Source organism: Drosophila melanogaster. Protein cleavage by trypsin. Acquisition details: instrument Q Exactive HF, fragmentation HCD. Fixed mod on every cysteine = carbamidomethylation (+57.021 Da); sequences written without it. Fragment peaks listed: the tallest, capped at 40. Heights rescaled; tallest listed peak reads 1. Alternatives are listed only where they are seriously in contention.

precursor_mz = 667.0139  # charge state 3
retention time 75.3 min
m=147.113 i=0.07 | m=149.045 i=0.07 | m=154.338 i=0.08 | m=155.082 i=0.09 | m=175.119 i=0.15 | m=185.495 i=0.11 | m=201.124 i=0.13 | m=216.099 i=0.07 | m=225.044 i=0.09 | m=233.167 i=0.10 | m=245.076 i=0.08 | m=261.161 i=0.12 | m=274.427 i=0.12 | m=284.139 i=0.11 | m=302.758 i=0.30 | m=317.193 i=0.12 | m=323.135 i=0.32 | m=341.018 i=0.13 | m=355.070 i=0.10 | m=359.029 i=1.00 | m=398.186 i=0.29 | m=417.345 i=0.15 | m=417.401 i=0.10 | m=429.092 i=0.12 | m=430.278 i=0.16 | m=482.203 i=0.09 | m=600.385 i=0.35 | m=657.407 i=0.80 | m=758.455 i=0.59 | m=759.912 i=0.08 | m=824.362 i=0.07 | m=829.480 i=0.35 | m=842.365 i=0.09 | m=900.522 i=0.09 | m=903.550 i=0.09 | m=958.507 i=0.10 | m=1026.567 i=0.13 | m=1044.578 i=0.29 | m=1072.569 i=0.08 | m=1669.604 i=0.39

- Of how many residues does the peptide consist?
  It has 20 residues.

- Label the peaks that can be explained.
  m/z 175.12: y1
m/z 201.12: SI internal
m/z 216.10: SGA internal
m/z 245.08: b2
m/z 284.14: PW internal
m/z 317.19: y3
m/z 430.28: y4
m/z 600.39: y6
m/z 657.41: y7
m/z 758.46: y8
m/z 824.36: b7-H2O
m/z 829.48: y9
m/z 842.37: b7
m/z 900.52: y10
m/z 1026.57: y12-H2O
m/z 1044.58: y12

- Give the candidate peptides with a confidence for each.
  EDPWNSIISGAATGGILAAR
Conf.: 99%
Runners-up: none close

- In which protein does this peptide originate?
  MIP28909p (CG40451-RA, E8NH43), residues 88 to 107 (shared; other genes: 1).

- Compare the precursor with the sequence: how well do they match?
  The theoretical value, m/z 667.0130, yields a relative error of +1.4 ppm.

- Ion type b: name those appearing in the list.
  b2 and b7.

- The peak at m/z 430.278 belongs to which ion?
  m/z 430.278, ion y4, the last 4 residues (LAAR), charge 1+.